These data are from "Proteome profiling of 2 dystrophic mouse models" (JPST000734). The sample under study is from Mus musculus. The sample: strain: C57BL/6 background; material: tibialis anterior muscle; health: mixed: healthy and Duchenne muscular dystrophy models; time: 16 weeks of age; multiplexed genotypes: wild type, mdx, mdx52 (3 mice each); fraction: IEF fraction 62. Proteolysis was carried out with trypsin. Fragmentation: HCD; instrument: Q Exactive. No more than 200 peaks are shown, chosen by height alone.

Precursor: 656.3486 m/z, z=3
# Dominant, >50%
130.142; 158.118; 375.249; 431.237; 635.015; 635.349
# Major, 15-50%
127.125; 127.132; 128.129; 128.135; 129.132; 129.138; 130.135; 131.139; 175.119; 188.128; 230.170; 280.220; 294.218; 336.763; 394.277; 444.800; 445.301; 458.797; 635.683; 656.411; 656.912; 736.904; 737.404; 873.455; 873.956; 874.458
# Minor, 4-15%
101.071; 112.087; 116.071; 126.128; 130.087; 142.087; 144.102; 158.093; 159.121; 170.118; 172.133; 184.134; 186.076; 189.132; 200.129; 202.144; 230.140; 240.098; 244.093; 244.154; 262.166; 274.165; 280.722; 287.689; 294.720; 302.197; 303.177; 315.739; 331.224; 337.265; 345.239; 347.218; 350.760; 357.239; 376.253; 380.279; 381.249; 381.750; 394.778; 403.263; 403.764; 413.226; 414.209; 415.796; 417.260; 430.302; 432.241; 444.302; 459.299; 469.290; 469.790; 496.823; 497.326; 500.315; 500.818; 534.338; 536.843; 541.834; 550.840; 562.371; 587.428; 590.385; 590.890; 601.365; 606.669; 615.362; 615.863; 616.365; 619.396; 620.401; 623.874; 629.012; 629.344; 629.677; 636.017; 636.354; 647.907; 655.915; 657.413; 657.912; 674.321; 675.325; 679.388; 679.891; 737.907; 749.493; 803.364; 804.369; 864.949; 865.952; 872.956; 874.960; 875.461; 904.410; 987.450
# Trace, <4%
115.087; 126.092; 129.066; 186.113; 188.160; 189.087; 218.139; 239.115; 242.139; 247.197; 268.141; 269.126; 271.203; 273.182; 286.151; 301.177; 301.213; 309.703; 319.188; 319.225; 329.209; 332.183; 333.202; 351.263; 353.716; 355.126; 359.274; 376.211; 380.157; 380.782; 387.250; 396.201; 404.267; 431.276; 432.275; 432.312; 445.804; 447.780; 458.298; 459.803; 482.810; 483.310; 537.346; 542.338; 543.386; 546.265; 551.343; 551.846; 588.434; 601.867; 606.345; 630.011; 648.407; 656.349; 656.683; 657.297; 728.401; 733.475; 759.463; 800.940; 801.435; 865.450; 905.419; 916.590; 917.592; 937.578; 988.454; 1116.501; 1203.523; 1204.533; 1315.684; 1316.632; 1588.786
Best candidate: (tmt)-K(tmt)LSEM(ox)TEQDQQR - 99%
Mods: a TMT 6/10/11-plex tag on the N-terminus, a TMT 6/10/11-plex tag on K1 and oxidation on M5; Chemical formula: C75[13C]8H141N21[15N]2O29S; Monoisotopic mass: 1966.0195 Da; Precursor error: +2.3 ppm; Share of listed intensity explained: 42%; Backbone bonds with an ion: 11 of 11; Protein match: Creatine kinase S-type, mitochondrial (Ckmt2, Q6P8J7); Location: 209-220; Species: Mus musculus; Observed mass: 1966.024 Da; Peptide ends: one end was not made by the enzyme
Marked peaks: 101.071 (imm. Q) | 112.087 (imm. R-NH3) | 126.128 (reporter ion) | 127.125 (reporter ion) | 127.132 (reporter ion) | 128.129 (reporter ion) | 128.135 (reporter ion) | 129.132 (reporter ion) | 129.138 (reporter ion) | 130.135 (reporter ion) | 130.142 (reporter ion) | 131.139 (reporter ion) | 158.093 (y(1)-NH3) | 175.119 (y(1)) | 230.170 (tag ion) | 286.151 (y(2)-NH3) | 294.218 (b(1)(2+)) | 294.720 (b(1)(2+) 13C) | 303.177 (y(2)) | 350.760 (b(2)(2+)) | 351.263 (b(2)(2+) 13C) | 394.277 (b(3)(2+)) | 394.778 (b(3)(2+) 13C) | 413.226 (y(3)-H2O) | 414.209 (y(3)-NH3) | 431.237 (y(3)) | 432.241 (y(3) 13C) | 458.797 (b(4)(2+)) | 459.299 (b(4)(2+) 13C) | 459.803 (b(4)(2+) 13C2) | 546.265 (y(4)) | 587.428 (b(1)) | 588.434 (b(1) 13C) | 635.015 (prec-CH4SO(3+)) | 635.349 (prec-CH4SO(3+) 13C) | 635.683 (prec-CH4SO(3+) 13C2) | 636.017 (prec-CH4SO(3+) 13C3) | 656.349 (prec(3+)) | 656.683 (prec(3+) 13C) | 674.321 (y(5)) | 675.325 (y(5) 13C) | 803.364 (y(6)) | 804.369 (y(6) 13C) | 904.410 (y(7)) | 905.419 (y(7) 13C) | 916.590 (b(4)) | 917.592 (b(4) 13C) | 987.450 (y(8)-CH4SO) | 988.454 (y(8)-CH4SO 13C) | 1203.523 (y(10)-CH4SO) | 1204.533 (y(10)-CH4SO 13C)